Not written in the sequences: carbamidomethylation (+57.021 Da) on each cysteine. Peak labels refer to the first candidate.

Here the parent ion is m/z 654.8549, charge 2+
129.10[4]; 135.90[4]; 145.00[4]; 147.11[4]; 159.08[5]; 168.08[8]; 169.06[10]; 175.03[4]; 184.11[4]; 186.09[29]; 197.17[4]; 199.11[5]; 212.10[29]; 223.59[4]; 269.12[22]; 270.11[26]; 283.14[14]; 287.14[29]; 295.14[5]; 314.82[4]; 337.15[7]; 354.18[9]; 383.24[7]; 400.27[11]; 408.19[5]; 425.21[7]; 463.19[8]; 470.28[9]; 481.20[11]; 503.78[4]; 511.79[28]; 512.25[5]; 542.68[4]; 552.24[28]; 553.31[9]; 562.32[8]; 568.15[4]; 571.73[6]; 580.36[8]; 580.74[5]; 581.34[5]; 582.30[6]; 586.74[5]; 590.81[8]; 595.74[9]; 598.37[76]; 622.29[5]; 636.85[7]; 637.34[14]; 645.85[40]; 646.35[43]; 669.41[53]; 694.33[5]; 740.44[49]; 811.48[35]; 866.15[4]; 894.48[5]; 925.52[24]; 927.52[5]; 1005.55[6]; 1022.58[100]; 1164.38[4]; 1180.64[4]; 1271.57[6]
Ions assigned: y1 at 147.11; y3 at 400.27; y5 at 598.37; y6 at 669.41; y7 at 740.44; y8 at 811.48; y9 at 925.52; y10 at 1022.58; y10++ at 511.79; y11++ at 562.32; y12 at 1180.64; b2 at 186.09; b3 at 287.14; y1-H2O at 129.10; y3-NH3 at 383.24; y5-H2O at 580.36; y5-NH3 at 581.34; y10-NH3 at 1005.55; y11-H2O++ at 553.31; b2-H2O at 168.08; b2-NH3 at 169.06; b3-H2O at 269.12; b3-NH3 at 270.11; b5-NH3 at 481.20; b6-NH3 at 552.24; b7-H2O at 622.29; parent-H2O++ at 645.85; int. GT at 159.08; int. PN-CO at 184.11; int. TP at 199.11; int. PN at 212.10; int. PNA at 283.14; int. PNAA at 354.18; int. PNAAA at 425.21; parent-H2O++ M+1 at 646.35
Putative peptide: QGTPNAAAPTPRK, 99%
Molecular formula: C55H93N19O18
Monoisotopic mass: 1307.6946 Da
Error: +0.5 ppm
Intensity explained: 82%
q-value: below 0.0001
From protein: RE1-silencing transcription factor-like isoform X4 (LOC113493546, A0A7E5VGK3)
Position in protein: 825-837
Species: Trichoplusia ni
Observed mass: 1307.695 Da
Order not fixed by the main ion series: P9-T10, P11-R12

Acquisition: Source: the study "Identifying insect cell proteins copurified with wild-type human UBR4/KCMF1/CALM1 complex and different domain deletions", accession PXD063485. Organism: Trichoplusia ni. Enzyme: trypsin. Measured on Orbitrap Exploris 480 (HCD).